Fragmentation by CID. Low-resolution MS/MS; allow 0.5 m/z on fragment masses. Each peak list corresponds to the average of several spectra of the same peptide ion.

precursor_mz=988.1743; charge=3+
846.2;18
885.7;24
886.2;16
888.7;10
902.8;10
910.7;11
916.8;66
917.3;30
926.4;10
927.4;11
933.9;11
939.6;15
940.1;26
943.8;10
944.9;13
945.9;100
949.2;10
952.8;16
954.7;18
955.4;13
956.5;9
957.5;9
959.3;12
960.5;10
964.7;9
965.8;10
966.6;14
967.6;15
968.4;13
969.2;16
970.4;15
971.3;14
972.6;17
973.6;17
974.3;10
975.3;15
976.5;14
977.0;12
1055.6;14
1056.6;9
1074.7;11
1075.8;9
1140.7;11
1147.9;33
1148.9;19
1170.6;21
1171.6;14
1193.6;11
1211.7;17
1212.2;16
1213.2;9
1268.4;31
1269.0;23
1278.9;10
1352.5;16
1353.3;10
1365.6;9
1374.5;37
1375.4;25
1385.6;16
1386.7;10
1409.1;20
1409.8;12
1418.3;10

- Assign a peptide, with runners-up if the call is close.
  KSPDLKFETFPTSVSKDELENYFIK
Match probability: 99%

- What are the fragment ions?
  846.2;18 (unassigned)
885.7;24 (y(15)++)
886.2;16 (unassigned)
888.7;10 (unassigned)
902.8;10 (unassigned)
910.7;11 (unassigned)
916.8;66 (y(23)+++)
917.3;30 (unassigned)
926.4;10 (y(7))
927.4;11 (unassigned)
933.9;11 (unassigned)
939.6;15 (unassigned)
940.1;26 (unassigned)
943.8;10 (unassigned)
944.9;13 (unassigned)
945.9;100 (y(24)+++ or b(17)-H2O++)
949.2;10 (unassigned)
952.8;16 (unassigned)
954.7;18 (b(17)++)
955.4;13 (unassigned)
956.5;9 (unassigned)
957.5;9 (unassigned)
959.3;12 (y(16)++)
960.5;10 (unassigned)
964.7;9 (unassigned)
965.8;10 (unassigned)
966.6;14 (unassigned)
967.6;15 (unassigned)
968.4;13 (unassigned)
969.2;16 (unassigned)
970.4;15 (unassigned)
971.3;14 (unassigned)
972.6;17 (unassigned)
973.6;17 (unassigned)
974.3;10 (unassigned)
975.3;15 (unassigned)
976.5;14 (unassigned)
977.0;12 (unassigned)
1055.6;14 (y(8))
1056.6;9 (y(8) 13C)
1074.7;11 (unassigned)
1075.8;9 (unassigned)
1140.7;11 (unassigned)
1147.9;33 (y(19)++)
1148.9;19 (unassigned)
1170.6;21 (y(9))
1171.6;14 (y(9) 13C)
1193.6;11 (b(10))
1211.7;17 (y(20)++)
1212.2;16 (unassigned)
1213.2;9 (unassigned)
1268.4;31 (y(21)++)
1269.0;23 (unassigned)
1278.9;10 (b(22)++)
1352.5;16 (unassigned)
1353.3;10 (unassigned)
1365.6;9 (unassigned)
1374.5;37 (y(23)++)
1375.4;25 (unassigned)
1385.6;16 (y(11))
1386.7;10 (y(11) 13C)
1409.1;20 (unassigned)
1409.8;12 (unassigned)
1418.3;10 (unassigned)